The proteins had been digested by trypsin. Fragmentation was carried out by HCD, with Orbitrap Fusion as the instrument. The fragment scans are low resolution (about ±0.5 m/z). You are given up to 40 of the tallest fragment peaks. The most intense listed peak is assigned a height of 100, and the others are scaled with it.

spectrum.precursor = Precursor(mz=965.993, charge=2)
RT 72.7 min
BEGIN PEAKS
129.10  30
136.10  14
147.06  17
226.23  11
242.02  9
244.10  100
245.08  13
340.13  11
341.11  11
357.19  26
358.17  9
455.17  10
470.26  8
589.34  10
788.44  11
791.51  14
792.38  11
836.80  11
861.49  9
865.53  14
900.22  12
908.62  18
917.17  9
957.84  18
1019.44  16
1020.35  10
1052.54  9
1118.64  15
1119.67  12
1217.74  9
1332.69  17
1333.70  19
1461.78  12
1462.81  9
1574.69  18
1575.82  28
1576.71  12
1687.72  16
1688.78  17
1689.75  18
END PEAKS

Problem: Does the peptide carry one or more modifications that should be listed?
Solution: Negative.

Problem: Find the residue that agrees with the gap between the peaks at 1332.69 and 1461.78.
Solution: Spacing 129.09 -> glutamate (E), residue mass 129.04.

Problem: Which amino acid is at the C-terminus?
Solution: Lysine (K).

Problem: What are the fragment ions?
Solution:
- 244.10: y2+
- 129.10: y1-H2O+
- 357.19: y3+ or b4+
- 1574.69: b14+ or y13+
- 908.62: y16++
- 1332.69: y11+
- 1688.78: b15+ isotope
- 147.06: y1+
- 1687.72: b15+
- 1019.44: y8+
- 1118.64: y9+
- 136.10: imm Y
- 791.51: y6+
- 1461.78: y12+
- 1119.67: y9+ isotope
- 340.13: y3-NH3+ or b4-NH3+
- 226.23: y2-H2O+
- 836.80: y14++
- 1020.35: y8+ isotope
- 455.17: y4-NH3+
- 1462.81: y12+ isotope
- 242.02: b3-H2O+
- 1217.74: y10+
- 470.26: b5+

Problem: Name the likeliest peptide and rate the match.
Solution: {"DSGPLEDVVIDRYDIPK": 0.99}